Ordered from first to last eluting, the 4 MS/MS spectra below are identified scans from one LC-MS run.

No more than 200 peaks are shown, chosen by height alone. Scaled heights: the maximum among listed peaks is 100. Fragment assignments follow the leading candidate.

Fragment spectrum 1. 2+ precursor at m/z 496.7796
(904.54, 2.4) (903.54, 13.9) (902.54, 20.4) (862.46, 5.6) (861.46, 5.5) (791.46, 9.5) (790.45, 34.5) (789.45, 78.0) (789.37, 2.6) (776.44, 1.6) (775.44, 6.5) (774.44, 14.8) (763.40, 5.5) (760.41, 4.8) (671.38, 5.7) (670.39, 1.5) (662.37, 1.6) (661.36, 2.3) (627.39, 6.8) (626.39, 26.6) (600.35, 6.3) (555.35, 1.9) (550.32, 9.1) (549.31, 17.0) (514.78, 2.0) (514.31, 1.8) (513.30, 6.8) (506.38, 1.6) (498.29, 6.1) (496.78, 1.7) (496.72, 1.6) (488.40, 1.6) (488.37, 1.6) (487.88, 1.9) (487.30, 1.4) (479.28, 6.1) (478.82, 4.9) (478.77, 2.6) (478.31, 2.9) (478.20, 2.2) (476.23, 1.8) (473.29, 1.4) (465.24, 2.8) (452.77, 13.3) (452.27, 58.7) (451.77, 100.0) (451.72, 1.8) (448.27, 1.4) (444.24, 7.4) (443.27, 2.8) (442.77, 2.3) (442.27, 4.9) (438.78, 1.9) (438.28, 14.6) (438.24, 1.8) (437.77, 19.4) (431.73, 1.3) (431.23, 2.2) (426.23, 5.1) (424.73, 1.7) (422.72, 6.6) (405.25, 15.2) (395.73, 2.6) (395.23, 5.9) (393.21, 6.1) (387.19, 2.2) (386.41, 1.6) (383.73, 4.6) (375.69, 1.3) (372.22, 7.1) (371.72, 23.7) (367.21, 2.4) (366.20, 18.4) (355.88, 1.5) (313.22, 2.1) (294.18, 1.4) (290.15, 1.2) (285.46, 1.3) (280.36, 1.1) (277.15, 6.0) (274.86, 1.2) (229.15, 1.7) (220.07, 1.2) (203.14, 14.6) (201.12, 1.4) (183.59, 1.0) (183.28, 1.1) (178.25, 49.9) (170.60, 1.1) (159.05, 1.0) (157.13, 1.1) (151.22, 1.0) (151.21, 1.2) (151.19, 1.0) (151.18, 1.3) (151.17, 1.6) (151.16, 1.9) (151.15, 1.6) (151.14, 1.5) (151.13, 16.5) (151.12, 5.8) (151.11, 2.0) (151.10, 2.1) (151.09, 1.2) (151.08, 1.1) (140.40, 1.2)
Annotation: y(4) (444.24), y(5) +R (600.35), y(6) +A (671.38), b(4) (393.21), b(5) +R (549.31), b(7) +PN (760.41), b(8) +T (861.46), b(8)++ (431.23), y(4)-H2O (426.23), y(7)-H2O++ (383.73), b(8)-NH3++ (422.72), a(3) (294.18), precursor++ (496.78), b(8)++ 13C (431.73), b(8) 13C (862.46)
Proposed sequence: (-17.03)-QPLARPNTL (90%)
Modified residues: cyclisation to pyroglutamate on the N-terminus
Calculated mass: 991.5451 Da
Precursor mass error: -0.4 ppm
Matched intensity: 10%
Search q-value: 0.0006
Source protein: Nuclear pore complex protein Nup155 (NUP155, O75694)
Residues: 377-385
Another precursor seems to contribute: KLAEALYIA (2+, m/z 496.29): y(2) (203.14), b(3) (313.22), y(3) (366.20), b(4) (442.27), b(5) (513.30), y(5) (550.32), b(6) (626.39), b(7) (789.45), b(8) (902.54)

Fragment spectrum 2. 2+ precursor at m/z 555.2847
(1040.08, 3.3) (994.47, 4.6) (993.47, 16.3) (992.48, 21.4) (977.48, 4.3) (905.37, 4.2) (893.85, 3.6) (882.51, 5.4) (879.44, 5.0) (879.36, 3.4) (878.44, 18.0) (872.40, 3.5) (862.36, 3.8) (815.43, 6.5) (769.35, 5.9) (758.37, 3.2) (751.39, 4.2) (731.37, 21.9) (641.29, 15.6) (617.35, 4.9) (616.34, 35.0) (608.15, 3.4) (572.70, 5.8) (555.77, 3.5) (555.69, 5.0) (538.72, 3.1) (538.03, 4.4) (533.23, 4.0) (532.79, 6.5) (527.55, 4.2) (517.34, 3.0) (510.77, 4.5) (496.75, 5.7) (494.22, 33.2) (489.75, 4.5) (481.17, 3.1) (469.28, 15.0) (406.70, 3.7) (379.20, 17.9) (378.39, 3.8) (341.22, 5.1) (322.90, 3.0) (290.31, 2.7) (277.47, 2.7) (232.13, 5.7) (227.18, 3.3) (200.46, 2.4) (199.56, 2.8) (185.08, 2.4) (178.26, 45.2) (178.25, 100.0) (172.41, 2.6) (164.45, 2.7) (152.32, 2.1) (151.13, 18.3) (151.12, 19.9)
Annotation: y(2) +NV (232.13), y(3) +F (379.20), y(4) +D (494.22), y(5) +F (641.29), y(6) +Q (769.35), b(3) +VLQ (341.22), b(4) +Q (469.28), b(5) +F (616.34), b(6) +D (731.37), b(7) +F (878.44), b(8) +N (992.48), b(5) 13C (617.35), b(7) 13C (879.44)
Proposed sequence: VLQQFDFNV (99%)
Modified residues: none
Calculated mass: 1108.5553 Da
Precursor mass error: -0.4 ppm
Matched intensity: 37%
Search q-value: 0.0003
Source protein: SPATS2-like protein (SPATS2L, Q9NUQ6)
Residues: 32-40

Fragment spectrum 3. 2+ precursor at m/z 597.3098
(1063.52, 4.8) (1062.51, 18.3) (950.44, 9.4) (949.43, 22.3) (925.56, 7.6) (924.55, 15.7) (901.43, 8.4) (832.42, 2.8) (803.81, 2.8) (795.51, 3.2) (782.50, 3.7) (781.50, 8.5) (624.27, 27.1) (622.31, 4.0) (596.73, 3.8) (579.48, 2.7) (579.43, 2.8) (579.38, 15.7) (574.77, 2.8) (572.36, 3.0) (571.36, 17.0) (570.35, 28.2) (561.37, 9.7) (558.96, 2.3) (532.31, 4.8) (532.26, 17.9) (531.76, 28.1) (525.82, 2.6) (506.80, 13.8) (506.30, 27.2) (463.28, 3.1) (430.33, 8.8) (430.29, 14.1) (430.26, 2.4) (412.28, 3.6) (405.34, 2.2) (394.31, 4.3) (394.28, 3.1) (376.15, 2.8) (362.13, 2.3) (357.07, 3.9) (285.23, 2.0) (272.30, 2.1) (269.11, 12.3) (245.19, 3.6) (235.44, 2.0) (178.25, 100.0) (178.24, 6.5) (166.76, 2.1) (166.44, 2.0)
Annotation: y(2) +LL (245.19), y(5) +PDI (570.35), y(7) +DM(+15.99) (832.42), b(5) (624.27), b(8) +PDI (949.43), b(9) +L (1062.51), b(8) 13C (950.44), b(9) 13C (1063.52)
Proposed sequence: FLTDM(+15.99)PDILL (90%)
Modified residues: oxidation on M5
Calculated mass: 1192.6050 Da
Precursor mass error: +0.1 ppm
Matched intensity: 23%
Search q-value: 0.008
Source protein: Cholinesterase (BCHE, P06276)
Residues: 326-335

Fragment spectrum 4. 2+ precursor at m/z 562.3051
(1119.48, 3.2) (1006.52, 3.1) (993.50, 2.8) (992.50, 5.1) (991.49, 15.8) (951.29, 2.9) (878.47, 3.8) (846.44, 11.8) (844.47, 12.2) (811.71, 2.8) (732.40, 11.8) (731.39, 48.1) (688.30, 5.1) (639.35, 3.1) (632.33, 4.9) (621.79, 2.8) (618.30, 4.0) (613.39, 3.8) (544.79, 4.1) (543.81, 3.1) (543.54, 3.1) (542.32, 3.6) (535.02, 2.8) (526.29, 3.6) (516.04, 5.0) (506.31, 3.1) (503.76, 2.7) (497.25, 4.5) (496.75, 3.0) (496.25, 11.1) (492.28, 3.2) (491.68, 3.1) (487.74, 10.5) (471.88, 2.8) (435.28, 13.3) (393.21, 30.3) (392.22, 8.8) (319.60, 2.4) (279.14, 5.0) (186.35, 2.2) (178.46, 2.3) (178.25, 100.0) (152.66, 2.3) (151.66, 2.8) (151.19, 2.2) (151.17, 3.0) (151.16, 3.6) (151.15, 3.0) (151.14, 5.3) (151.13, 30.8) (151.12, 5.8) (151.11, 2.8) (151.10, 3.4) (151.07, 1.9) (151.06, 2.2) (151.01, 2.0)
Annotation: y(3) +FQV (393.21), y(4) +V (492.28), y(5) +F (639.35), b(5) (632.33), b(6) +V (731.39), b(7) +F (878.47), b(8) +Q (1006.52), b(6) 13C (732.40)
Proposed sequence: LLEEFVFQV (99%)
Modified residues: none
Calculated mass: 1122.5961 Da
Precursor mass error: -0.4 ppm
Matched intensity: 24%
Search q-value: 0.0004
Source protein: Integrator complex subunit 15 (INTS15, Q96N11)
Residues: 47-55

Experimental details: organism=Homo sapiens. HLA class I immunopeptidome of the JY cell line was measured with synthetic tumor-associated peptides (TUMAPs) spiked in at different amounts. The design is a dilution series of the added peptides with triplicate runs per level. HLA class I peptides from JY cells, spiked with synthetic peptides; DDA LC-MS/MS with precursor range 400-650 m/z. Sample conditions: strain: JY cell line. Data were acquired on peptides that had not been treated with a protease. Fragmented by CID.